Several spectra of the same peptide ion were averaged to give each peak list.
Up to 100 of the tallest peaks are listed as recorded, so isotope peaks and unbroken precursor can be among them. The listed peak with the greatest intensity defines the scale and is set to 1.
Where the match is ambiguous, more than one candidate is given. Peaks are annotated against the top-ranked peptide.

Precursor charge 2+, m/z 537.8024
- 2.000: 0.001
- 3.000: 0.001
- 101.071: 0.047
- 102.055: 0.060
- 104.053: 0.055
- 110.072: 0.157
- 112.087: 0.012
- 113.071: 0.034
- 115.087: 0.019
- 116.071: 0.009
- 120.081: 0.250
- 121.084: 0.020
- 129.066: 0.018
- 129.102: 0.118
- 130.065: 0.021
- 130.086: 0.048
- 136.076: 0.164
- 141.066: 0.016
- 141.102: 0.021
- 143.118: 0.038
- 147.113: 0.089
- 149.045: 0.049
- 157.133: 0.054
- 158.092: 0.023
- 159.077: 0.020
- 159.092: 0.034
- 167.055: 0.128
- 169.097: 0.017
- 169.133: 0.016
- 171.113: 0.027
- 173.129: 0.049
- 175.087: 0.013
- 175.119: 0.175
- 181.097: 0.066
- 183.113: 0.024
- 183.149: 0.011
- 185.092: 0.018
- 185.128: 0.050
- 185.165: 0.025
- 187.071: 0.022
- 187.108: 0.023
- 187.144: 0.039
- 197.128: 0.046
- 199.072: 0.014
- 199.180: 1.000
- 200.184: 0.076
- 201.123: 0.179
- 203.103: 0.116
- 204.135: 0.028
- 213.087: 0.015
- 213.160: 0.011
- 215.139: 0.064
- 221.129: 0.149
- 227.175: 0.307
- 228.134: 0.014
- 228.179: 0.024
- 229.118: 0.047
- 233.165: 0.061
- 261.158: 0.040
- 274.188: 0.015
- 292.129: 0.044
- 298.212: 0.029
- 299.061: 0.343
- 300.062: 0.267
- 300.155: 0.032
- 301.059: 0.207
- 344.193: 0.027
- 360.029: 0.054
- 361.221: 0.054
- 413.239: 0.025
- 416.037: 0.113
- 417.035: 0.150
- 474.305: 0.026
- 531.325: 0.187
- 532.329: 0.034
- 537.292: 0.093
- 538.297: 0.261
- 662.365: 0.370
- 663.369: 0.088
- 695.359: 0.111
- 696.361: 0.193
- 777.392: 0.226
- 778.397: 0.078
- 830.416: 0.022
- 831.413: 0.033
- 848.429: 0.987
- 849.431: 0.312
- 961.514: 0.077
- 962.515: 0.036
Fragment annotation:
* 175.119 = y1+ +R
* 274.188 = y2+ +V
* 361.221 = y3+ +S
* 474.305 = y4+ +I
* 531.325 = y5+ +G
* 662.365 = y6+ +M
* 777.392 = y7+ +D
* 848.429 = y8+ +A
* 961.514 = y9+ +I
* 227.175 = b2+ +LI
* 298.212 = b3+ +A
* 413.239 = b4+ +D
* 158.092 = y1-NH3+
* 344.193 = y3-NH3+
* 830.416 = y8-H2O+
* 199.180 = a2+
* 143.118 = int(GI-CO)
* 157.133 = int(IA-CO)
* 159.077 = int(AD-CO)
* 169.097 = int(SV-H2O)
* 171.113 = int(GI)
* 173.129 = int(IS-CO)
* 183.113 = int(IS-H2O)
* 185.128 = int(IA)
* 187.071 = int(AD)
* 187.108 = int(SV)
* 201.123 = int(IS)
* 300.155 = int(IAD)
* 104.053 = M immonium
* 112.087 = R-NH3 immonium
* 200.184 = a2+ isotope
* 228.179 = b2+ isotope
* 532.329 = y5+ isotope
* 663.369 = y6+ isotope
* 778.397 = y7+ isotope
* 849.431 = y8+ isotope
* 962.515 = y9+ isotope
Proposed sequence: LIADMGISVR (0.99)
Modified residues: none
Protein: Arsenate reductase (arsC, P0AB96)
Order taken from the database: none

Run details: Sample: Escherichia coli. The method of fragmentation was HCD.